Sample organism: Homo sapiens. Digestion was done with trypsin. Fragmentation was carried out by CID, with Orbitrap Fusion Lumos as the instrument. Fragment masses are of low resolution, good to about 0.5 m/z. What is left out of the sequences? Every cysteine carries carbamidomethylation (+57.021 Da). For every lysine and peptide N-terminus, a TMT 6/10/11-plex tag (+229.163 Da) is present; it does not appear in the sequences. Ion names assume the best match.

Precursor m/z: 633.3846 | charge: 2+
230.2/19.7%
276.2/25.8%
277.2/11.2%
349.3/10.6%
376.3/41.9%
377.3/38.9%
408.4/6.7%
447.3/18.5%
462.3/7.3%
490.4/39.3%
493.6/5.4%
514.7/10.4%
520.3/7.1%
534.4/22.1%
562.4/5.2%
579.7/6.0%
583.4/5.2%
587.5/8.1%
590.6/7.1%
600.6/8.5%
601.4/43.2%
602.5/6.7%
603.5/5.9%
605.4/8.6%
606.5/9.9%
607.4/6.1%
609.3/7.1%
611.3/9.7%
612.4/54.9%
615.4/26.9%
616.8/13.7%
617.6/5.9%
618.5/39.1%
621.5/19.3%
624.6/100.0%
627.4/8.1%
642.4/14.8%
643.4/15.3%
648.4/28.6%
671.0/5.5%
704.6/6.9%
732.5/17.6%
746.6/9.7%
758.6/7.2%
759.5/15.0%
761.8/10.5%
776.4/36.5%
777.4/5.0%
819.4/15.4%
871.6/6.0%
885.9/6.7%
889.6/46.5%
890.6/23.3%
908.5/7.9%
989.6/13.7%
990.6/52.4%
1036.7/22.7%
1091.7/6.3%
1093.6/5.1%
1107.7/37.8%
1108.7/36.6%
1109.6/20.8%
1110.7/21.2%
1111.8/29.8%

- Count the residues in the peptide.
  It has 7 residues.

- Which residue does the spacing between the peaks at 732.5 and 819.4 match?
  Delta = 86.9; match: serine (S) (residue mass 87.0).

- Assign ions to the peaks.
  a(1) (349.3) | y(1) (376.3) | y(2) (447.3) | a(2) (462.3) | b(2) (490.4) | y(3) (534.4) | a(3) (590.6) | b(3)-NH3 (601.4) | b(3)-NH3+i (602.5) | b(3) (618.5) | precursor-H2O(2+) (624.6) | y(4) (648.4) | a(4) (704.6) | b(4) (732.5) | y(5)-H2O (758.6) | y(5)-NH3 (759.5) | y(5) (776.4) | y(5)+i (777.4) | b(5) (819.4) | y(6)-H2O (871.6) | y(6) (889.6) | b(6) (890.6)

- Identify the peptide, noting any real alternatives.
  FLQNSAK (99%)

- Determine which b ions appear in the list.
  b2, b3, b4, b5 and b6.

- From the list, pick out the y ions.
  y1, y2, y3, y4, y5 and y6.